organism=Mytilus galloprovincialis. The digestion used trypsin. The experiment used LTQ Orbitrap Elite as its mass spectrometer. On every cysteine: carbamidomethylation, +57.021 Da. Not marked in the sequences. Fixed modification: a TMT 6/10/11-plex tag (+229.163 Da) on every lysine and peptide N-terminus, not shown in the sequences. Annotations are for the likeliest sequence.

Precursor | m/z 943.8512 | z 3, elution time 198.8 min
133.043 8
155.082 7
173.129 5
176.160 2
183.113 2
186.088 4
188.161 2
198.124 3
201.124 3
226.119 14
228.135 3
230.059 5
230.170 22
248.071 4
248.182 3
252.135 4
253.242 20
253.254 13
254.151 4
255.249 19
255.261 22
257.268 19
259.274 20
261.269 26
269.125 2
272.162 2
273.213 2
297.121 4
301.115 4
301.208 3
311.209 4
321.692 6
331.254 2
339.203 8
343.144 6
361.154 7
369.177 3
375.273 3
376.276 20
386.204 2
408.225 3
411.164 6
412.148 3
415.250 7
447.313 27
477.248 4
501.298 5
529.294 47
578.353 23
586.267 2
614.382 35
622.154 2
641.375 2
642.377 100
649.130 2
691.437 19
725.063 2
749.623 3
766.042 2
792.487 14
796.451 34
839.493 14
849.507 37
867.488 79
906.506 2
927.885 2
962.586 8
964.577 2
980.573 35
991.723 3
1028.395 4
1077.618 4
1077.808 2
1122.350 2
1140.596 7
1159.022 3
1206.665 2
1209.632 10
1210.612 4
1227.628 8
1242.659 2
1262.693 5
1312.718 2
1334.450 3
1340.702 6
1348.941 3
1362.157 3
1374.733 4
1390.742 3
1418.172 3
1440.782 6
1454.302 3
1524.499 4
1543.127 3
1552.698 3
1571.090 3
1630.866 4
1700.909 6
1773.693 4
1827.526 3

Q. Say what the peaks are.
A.
133.04: Imm-C(cam)
155.08: int PG
173.13: int SL-CO
183.11: int SL-H2O
186.09: int QG
201.12: int SL
226.12: int PGA
228.14: int NL
230.06: int CS-H2O
230.17: cleaved tag
248.07: int CS
254.15: int IGT-H2O
272.16: int IGT
273.21: a1
301.12: int GGAD
301.21: b1
339.20: int LPGA
343.14: int ICS-H2O
361.15: int ICS
376.28: y1
415.25: b2
447.31: y2
501.30: a3
529.29: b3
578.35: y3
586.27: int PGAICS
614.38: a4
642.38: b4
691.44: y4
792.49: y5
796.45: b6
839.49: a7
849.51: y6
867.49: b7
962.59: y7
980.57: b8
1077.62: y8
1140.60: b9
1209.63: b10-H2O
1210.61: b10-NH3
1227.63: b10
1262.69: y11

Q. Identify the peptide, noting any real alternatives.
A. {"ANNLPGAICSLVQGGADIGTLMAK": "near certain, 99%"}

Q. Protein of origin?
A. aldehyde dehydrogenase (NAD(+)) (MGAL_10B063889, A0A8B6H615), residues 268 to 291; it is shared, with other genes numbering 1.

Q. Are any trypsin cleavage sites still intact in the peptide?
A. It has none.